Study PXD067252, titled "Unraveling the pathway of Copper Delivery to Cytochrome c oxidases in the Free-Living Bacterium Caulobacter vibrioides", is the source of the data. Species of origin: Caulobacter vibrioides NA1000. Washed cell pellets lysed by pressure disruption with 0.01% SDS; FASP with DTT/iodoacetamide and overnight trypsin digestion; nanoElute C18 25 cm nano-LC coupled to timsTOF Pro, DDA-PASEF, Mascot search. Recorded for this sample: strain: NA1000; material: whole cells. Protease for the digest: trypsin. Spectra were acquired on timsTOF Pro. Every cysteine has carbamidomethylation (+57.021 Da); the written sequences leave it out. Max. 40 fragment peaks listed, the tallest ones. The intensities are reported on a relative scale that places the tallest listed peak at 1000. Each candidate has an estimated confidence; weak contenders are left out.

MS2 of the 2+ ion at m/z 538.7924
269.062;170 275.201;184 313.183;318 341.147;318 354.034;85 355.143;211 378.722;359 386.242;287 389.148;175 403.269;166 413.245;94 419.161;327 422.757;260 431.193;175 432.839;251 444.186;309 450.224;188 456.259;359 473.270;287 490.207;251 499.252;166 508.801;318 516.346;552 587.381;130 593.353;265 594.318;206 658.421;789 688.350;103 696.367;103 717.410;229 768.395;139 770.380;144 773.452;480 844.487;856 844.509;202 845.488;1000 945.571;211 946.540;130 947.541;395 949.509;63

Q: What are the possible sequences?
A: MTADAALQKK (0.99)

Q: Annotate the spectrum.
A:
844.487,y8
658.421,y6
516.346,y4
773.452,y7
378.722,y7-NH3^2
419.161,b4
386.242,y3-NH3
473.270,y9^2
403.269,y3
587.381,y5

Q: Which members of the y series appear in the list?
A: y3, y4, y5, y6, y7, y8 and y9.

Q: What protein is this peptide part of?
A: Uncharacterized protein (CCNA_02026, A0A0H3CAX9), residues 1 to 10.